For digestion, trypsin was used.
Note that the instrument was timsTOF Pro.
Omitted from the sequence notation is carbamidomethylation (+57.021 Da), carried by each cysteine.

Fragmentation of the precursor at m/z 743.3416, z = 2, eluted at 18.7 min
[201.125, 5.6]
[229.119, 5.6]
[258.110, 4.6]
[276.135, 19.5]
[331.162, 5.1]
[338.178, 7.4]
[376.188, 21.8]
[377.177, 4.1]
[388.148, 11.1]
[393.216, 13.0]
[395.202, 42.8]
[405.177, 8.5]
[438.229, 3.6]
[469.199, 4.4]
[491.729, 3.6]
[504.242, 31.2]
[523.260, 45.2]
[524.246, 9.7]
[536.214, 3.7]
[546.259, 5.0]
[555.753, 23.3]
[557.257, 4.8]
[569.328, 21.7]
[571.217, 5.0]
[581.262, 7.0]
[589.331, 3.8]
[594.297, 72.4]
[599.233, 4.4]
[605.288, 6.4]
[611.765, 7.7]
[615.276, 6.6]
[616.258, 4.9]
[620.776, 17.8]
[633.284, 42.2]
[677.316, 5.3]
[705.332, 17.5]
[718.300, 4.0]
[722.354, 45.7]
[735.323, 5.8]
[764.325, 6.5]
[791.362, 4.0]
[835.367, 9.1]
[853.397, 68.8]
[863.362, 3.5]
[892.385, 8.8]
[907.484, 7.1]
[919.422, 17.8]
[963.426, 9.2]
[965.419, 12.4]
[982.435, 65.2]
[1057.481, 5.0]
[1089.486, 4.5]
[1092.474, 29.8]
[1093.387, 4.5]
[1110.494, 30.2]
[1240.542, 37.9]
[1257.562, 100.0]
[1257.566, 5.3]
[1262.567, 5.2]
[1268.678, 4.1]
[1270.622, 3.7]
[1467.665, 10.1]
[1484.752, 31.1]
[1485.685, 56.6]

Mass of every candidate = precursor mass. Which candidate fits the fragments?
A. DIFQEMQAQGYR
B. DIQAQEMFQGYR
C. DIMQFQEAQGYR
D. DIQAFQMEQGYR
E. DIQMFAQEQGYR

Choose A, DIFQEMQAQGYR.

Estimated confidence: near certain
What each peak is: {"a2": 201.125, "b2": 229.119, "internal-QE": 258.110, "internal-FQ": 276.135, "y2": 338.178, "b3": 376.188, "y3": 395.202, "internal-FQE": 405.177, "y8++": 491.729, "b4": 504.242, "y4": 523.260, "internal-FQEM": 536.214, "y9++": 555.753, "y5": 594.297, "a5": 605.288, "b5-H2O": 615.276, "b5-NH3": 616.258, "y10-NH3++": 620.776, "b5": 633.284, "y11-NH3++": 677.316, "y6-NH3": 705.332, "y6": 722.354, "b6": 764.325, "y7": 853.397, "b7": 892.385, "b8": 963.426, "y8-NH3": 965.419, "y8": 982.435, "y9-H2O": 1092.474, "y9": 1110.494, "y10-NH3": 1240.542, "y10": 1257.566}